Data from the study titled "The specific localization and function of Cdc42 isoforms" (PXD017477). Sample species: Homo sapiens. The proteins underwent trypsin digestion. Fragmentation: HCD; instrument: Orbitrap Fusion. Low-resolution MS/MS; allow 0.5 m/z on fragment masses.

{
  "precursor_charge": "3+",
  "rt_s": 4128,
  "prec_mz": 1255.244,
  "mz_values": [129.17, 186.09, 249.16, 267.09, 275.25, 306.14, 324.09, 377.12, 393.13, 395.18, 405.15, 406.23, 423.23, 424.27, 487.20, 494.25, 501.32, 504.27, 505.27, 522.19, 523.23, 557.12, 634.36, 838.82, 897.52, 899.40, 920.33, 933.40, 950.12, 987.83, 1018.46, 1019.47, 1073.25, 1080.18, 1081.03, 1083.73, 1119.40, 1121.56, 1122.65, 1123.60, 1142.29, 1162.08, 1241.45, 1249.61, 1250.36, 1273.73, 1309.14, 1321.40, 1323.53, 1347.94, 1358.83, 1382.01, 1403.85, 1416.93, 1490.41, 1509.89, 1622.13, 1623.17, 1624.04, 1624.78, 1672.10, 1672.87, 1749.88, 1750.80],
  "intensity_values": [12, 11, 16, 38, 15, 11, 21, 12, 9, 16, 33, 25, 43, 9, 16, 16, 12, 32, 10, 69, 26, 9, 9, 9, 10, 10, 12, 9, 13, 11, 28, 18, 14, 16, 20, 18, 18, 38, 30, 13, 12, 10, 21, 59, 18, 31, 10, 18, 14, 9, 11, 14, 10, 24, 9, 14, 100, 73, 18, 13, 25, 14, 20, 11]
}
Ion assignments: 1622.13 (y28²⁺); 522.19 (b5); 423.23 (b4); 267.09 (b2); 405.15 (b4-H2O); 504.27 (b5-H2O); 1018.46 (y8); 523.23 (b5 isotope); 324.09 (b3); 1019.47 (y8 isotope); 1119.40 (y9); 249.16 (b2-H2O); 494.25 (a5); 395.18 (a4); 275.25 (y2); 1323.53 (y22²⁺ or b24²⁺); 129.17 (y1-H2O or y2-H2O²⁺); 306.14 (b3-H2O); 505.27 (b5-H2O isotope); 424.27 (b4 isotope); 634.36 (y5); 933.40 (b9)
Best hit: EHGVVPQADNATPSERFEGPYTDFTPWTTEEQK
Posterior probability: 90%
Modifications: none
Bonds covered: 9 of 32
Protein: DnaJ homolog subfamily C member 2 (DNAJC2, Q99543)
Protein's organism: Homo sapiens
Precursor neutral mass: 3762.710 Da